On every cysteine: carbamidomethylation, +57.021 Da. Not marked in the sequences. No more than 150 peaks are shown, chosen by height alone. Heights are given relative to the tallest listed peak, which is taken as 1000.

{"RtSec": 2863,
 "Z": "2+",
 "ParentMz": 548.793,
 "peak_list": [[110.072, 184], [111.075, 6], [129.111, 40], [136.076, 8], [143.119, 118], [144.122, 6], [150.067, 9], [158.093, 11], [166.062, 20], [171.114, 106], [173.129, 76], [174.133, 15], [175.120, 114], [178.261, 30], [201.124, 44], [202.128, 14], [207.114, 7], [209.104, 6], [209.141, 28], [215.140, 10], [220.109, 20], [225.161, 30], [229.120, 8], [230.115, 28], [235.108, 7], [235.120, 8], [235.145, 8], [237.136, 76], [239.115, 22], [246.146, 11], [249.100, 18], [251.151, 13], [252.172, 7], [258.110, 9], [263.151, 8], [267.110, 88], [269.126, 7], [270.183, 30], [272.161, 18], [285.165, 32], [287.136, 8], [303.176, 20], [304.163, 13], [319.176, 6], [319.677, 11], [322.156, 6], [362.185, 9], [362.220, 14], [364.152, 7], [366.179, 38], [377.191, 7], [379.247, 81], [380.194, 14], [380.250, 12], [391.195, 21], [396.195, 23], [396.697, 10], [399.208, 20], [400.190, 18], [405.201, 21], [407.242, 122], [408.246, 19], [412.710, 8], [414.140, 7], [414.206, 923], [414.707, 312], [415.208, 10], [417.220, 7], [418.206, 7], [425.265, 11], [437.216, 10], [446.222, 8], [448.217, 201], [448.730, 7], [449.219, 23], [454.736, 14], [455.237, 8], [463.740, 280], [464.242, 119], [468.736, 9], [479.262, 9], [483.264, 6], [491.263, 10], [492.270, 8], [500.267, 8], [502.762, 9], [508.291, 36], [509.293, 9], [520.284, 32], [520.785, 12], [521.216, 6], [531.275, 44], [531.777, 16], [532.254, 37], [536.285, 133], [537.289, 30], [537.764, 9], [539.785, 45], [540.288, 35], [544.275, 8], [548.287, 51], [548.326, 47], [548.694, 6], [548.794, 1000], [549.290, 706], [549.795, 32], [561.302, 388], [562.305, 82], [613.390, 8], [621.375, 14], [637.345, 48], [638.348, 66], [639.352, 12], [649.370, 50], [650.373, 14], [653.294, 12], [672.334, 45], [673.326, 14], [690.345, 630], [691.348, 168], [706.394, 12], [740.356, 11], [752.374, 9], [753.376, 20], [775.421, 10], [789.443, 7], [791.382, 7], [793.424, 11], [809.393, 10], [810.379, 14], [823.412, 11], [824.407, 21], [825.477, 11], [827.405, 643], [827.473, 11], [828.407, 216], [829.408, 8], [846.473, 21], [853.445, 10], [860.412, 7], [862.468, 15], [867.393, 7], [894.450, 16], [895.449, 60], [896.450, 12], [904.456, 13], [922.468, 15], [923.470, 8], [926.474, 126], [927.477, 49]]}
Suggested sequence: GLVHELGSER (near certain, 99%)
Modified residues: none; Elemental formula: C46H77N15O16; Monoisotopic mass: 1095.5673 Da; Share of listed intensity explained: 85%; Backbone bonds with an ion: 9 of 9; Taxon: Rhizobium etli; Precursor neutral mass: 1095.571 Da; Residues the ladder does not order: none
Ions assigned:
110.072,immonium H
111.075,immonium H 13C
143.119,a(2)
144.122,a(2) 13C
158.093,y(1)-NH3
171.114,b(2)
175.120,y(1)
209.141,internal VH-CO
237.136,internal VH
239.115,internal HE-CO
249.100,internal HE-H2O
252.172,b(3)-H2O
267.110,internal HE
270.183,b(3)
287.136,y(2)-NH3
304.163,y(2)
362.185,internal HEL-H2O
366.179,internal VHE
379.247,a(4)
380.194,internal HEL
380.250,a(4) 13C
391.195,y(3)
405.201,y(7)-H2O^2
407.242,b(4)
408.246,b(4) 13C
414.206,y(7)^2
414.707,y(7)^2 13C
415.208,y(7)^2 13C2
437.216,internal HELG
448.217,y(4)
449.219,y(4) 13C
454.736,y(8)-H2O^2
455.237,y(8)-H2O^2 13C
463.740,y(8)^2
464.242,y(8)^2 13C
479.262,internal LVHE
508.291,a(5)
509.293,a(5) 13C
520.284,y(9)^2
520.785,y(9)^2 13C
536.285,b(5)
537.289,b(5) 13C
539.785,p-H2O^2
540.288,p-H2O^2 13C
544.275,y(5)-NH3
548.794,p^2
549.290,p^2 13C
549.795,p^2 13C2
561.302,y(5)
562.305,y(5) 13C
621.375,a(6)
649.370,b(6)
650.373,b(6) 13C
672.334,y(6)-H2O
690.345,y(6)
691.348,y(6) 13C
706.394,b(7)
775.421,b(8)-H2O
793.424,b(8)
809.393,y(7)-H2O
810.379,y(7)-NH3
827.405,y(7)
828.407,y(7) 13C
829.408,y(7) 13C2
904.456,b(9)-H2O
922.468,b(9)
923.470,b(9) 13C
926.474,y(8)
927.477,y(8) 13C

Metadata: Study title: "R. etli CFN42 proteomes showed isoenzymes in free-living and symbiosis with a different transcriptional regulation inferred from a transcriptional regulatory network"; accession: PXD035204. The sample was obtained from Rhizobium etli CFN 42. Sample conditions: strain: CFN42; material: bacteroids from root nodules; setting: symbiosis with Phaseolus vulgaris; time: 18 days post-inoculation. The peptides result from digestion with trypsin. Which instrument and fragmentation? LTQ and HCD.